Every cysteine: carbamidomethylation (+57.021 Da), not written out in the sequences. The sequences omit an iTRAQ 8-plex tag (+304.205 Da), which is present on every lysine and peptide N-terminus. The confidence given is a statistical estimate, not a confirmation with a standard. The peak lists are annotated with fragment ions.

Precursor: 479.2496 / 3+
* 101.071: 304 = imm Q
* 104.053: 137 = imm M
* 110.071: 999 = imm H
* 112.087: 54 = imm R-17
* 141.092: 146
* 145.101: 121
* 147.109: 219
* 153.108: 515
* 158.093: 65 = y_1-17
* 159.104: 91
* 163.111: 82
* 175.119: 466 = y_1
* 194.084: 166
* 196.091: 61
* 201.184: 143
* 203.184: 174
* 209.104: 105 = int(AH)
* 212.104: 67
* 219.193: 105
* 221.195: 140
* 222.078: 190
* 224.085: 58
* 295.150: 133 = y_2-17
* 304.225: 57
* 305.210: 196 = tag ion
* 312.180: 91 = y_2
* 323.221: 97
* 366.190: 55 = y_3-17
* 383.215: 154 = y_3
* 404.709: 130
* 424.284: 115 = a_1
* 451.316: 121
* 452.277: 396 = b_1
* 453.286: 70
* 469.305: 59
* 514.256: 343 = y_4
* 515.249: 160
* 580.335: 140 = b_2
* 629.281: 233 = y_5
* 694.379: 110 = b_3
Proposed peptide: FQNLDMAHR (99%)
PTMs: only the fixed ones
Chemical formula: C55[13C]7H98N19[15N]O17S
Calculated monoisotopic mass: 1434.7345 Da
Precursor error: -5.2 ppm
Matched intensity: 58%
Cleavages seen: 8 of 8
Protein: Putative RNA-binding protein 15B (RBM15B, A0A452EXY0)
Residues: 383-391
Order not fixed by the main ion series: none

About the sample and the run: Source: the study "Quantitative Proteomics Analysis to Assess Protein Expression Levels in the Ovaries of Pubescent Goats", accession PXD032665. In terms of species, the sample is from Capra hircus. Conditions of this sample: strain: Anhui white goat; material: ovary; itraq mix: prepubertal and pubertal ovaries. Cleaved with trypsin. Instrument: Q Exactive HF.